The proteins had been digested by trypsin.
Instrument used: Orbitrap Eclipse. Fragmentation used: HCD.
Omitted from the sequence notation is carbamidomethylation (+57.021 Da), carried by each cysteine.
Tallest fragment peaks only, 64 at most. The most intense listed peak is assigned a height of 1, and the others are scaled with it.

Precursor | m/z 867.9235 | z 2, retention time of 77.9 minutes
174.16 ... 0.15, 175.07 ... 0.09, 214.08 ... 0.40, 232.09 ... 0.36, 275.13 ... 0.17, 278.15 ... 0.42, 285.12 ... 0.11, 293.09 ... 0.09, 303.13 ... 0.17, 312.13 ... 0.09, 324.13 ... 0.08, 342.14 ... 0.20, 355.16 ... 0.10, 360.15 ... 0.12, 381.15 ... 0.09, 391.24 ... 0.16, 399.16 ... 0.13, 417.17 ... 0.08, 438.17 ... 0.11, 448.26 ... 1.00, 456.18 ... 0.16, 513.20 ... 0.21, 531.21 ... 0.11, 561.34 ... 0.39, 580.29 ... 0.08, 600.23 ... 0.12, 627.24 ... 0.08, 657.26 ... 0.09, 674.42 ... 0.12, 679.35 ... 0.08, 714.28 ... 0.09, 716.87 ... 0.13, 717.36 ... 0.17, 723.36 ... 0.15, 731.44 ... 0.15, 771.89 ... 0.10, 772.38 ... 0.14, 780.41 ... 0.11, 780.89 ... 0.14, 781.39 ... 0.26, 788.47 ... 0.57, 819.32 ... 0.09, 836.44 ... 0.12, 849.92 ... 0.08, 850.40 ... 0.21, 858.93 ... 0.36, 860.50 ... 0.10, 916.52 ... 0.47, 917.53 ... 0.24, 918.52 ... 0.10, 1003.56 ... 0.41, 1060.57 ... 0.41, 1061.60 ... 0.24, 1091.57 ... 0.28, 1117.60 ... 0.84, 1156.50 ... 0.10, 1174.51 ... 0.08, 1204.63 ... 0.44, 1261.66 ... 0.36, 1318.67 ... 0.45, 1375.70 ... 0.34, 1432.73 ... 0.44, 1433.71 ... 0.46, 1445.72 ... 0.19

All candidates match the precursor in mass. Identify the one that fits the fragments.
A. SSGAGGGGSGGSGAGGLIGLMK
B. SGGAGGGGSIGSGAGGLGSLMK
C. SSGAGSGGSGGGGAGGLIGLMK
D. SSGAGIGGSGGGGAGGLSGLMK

A. Tally of matched b and y ions: 26 for A, 2 for B, 18 for C and 11 for D.

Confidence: high
Fragment ions: b_2 (175.07); b_3-H2O (214.08); b_3 (232.09); a_4 (275.13); y_2 (278.15); b_4-H2O (285.12); b_4 (303.13); b_5-H2O (342.14); b_5 (360.15); y_3 (391.24); b_6-H2O (399.16); b_6 (417.17); y_4 (448.26); b_7-H2O (456.18); b_8-H2O (513.20); b_8 (531.21); y_5 (561.34); b_9-H2O (600.23); b_10-H2O (657.26); y_6 (674.42); y_17-H2O++ (679.35); b_11-H2O (714.28); y_18++ (716.87); y_7 (731.44); y_20-H2O++ (771.89); y_20-NH3++ (772.38); y_20++ (780.89); y_20++ iso1 (781.39); y_8 (788.47); b_12 (819.32); precursor-H2O++ (858.93); y_10 (916.52); y_11 (1003.56); y_12 (1060.57); y_13 (1117.60); b_17-H2O (1156.50); b_17 (1174.51); y_14 (1204.63); y_15 (1261.66); y_16 (1318.67); y_17 (1375.70); y_18 (1432.73)